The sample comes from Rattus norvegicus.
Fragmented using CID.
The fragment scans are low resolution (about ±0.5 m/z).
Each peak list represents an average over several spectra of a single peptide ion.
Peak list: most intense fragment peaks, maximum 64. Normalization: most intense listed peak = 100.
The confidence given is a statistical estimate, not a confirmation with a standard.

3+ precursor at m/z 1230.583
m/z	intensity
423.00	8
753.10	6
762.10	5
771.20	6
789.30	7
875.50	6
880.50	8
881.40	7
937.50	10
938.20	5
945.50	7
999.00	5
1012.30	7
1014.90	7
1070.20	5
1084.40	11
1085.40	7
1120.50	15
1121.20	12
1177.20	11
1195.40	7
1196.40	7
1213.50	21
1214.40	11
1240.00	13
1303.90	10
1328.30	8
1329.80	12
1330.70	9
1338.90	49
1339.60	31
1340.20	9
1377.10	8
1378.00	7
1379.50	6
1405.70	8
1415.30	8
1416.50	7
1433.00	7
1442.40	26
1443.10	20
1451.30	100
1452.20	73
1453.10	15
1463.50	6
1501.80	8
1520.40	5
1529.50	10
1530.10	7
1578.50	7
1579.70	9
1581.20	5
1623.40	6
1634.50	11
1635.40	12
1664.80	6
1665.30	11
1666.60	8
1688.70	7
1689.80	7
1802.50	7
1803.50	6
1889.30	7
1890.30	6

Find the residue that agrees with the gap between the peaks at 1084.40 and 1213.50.
Spacing 129.10 -> glutamate (E), residue mass 129.04.

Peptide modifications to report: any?
None to report.

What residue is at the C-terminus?
Arginine, symbol R.

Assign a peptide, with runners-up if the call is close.
- SEDLSTGVPKPPAASILHSHSYSDEFGPSGTDFTR (confidence 99%)

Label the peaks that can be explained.
* 423.00 = y3
* 880.50 = y8
* 1084.40 = y10
* 1213.50 = y11
* 1328.30 = y12
* 1415.30 = y13
* 1578.50 = y14
* 945.50 = y17++
* 1338.90 = y25++
* 1451.30 = y27++
* 1529.50 = y29++
* 1579.70 = y30++
* 1623.40 = y31++
* 1120.50 = y32+++
* 789.30 = b8
* 1303.90 = b25++
* 1377.10 = b26++
* 1405.70 = b27++
* 1634.50 = b32++
* 1195.40 = y11-H2O
* 1329.80 = y25-H2O++
* 1442.40 = y27-H2O++
* 771.20 = b8-H2O
* 937.50 = y9 or b27+++
* 1085.40 = y10 iso1
* 1214.40 = y11 iso1
* 1416.50 = y13 iso1

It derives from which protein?
Ras/Rap GTPase-activating protein SynGAP (Syngap1, Q9QUH6), residues 985 to 1019.

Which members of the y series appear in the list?
y3, y8, y10, y11, y12, y13, y14, y17, y25, y27, y29, y30, y31 and y32.

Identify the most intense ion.
The ion y27++ gives the peak at m/z 1451.30; it corresponds to the last 27 residues (PKPPAASILHSHSYSDEFGPSGTDFTR), charge 2+.

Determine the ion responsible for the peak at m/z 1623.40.
m/z 1623.40 is labelled y31++, which refers to the last 31 residues (STGVPKPPAASILHSHSYSDEFGPSGTDFTR), charge 2+.